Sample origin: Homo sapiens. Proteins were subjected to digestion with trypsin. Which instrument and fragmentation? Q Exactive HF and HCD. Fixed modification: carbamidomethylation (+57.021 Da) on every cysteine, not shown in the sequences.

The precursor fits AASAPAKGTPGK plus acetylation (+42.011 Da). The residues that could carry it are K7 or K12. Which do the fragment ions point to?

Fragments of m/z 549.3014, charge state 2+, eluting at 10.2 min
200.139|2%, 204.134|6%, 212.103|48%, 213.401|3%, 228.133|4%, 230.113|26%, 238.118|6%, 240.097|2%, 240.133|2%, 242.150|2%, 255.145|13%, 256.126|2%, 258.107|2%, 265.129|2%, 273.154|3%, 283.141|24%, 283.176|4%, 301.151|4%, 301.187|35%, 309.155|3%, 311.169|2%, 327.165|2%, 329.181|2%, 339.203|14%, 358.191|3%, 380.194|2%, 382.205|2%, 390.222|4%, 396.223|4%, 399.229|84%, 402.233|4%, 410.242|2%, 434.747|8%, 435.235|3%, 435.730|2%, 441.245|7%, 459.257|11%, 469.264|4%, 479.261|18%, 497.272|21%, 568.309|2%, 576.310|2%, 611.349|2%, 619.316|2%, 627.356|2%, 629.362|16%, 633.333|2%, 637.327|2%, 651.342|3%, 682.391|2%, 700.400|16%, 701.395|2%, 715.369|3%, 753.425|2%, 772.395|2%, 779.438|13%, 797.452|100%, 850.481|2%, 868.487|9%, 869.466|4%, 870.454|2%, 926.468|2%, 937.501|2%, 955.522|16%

Position of the modification: K7. Written out: AASAPAK[Acetyl]GTPGK. Placement on K7 fits y2 at 204.134, y3 at 301.187 and y5 at 459.257; placement on K12 does not.

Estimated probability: 99%
Explained peaks: y2 204.13; y3 301.19; y4 402.23; y5 459.26; y6 629.36; y7 700.40; y8 797.45; y8 2+ 399.23; y9 868.49; y9 2+ 434.75; y10 955.52; b3 230.11; b4 301.15; y3-H2O 283.18; y5-H2O 441.25; y6-H2O 611.35; y7-H2O 682.39; y8-H2O 779.44; y8-H2O 2+ 390.22; y9-H2O 850.48; y10-H2O 937.50; b3-H2O 212.10; b4-H2O 283.14; b5-H2O 380.19; b7-H2O 2+ 311.17; a4 273.15; int(K[Acetyl]G-CO) 200.14; int(K[Acetyl]G) 228.13; int(APA) 240.13; int(AK[Acetyl]) 242.15; int(ASAP) 327.17; int(K[Acetyl]GT) 329.18; int(PAK[Acetyl]) 339.20; int(PAK[Acetyl]G) 396.22; int(APAK[Acetyl]) 410.24; int(PAK[Acetyl]GT) 497.27